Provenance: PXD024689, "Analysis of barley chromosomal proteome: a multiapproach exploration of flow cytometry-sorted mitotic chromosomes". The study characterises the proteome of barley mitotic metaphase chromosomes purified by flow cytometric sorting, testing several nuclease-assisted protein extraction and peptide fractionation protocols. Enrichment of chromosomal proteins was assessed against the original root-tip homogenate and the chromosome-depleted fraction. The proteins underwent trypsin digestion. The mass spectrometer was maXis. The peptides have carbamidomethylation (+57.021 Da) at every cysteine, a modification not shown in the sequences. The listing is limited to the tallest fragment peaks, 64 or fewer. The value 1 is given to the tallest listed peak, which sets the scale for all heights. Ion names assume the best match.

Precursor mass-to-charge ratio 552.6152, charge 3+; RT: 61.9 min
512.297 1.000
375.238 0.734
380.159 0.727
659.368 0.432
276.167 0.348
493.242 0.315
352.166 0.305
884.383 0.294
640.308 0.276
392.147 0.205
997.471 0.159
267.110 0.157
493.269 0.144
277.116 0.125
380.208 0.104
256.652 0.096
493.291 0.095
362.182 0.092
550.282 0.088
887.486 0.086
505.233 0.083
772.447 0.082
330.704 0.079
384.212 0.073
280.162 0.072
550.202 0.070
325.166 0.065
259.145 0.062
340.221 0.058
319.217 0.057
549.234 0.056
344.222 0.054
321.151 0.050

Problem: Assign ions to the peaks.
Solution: y4++ 256.652, y2-NH3+ 259.145, internal-EH 267.110, y2+ 276.167, a3+ 352.166, y3+ 375.238, b3+ 380.159, internal-FED 392.147, b4+ 493.242, internal-LFED 505.233, y4+ 512.297, b5+ 640.308, y5+ 659.368, y6+ 772.447, b7+ 884.383, y7+ 887.486, b8+ 997.471

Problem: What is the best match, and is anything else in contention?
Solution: {"(+42.01)-AEHLFEDIFHVTR": 0.99}

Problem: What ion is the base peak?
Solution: The peak at m/z 512.297 is the ion y4+, which here means the last 4 residues (HVTR), charge 1+.

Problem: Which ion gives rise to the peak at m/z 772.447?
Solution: m/z 772.447, ion y6+, the last 6 residues (IFHVTR), charge 1+.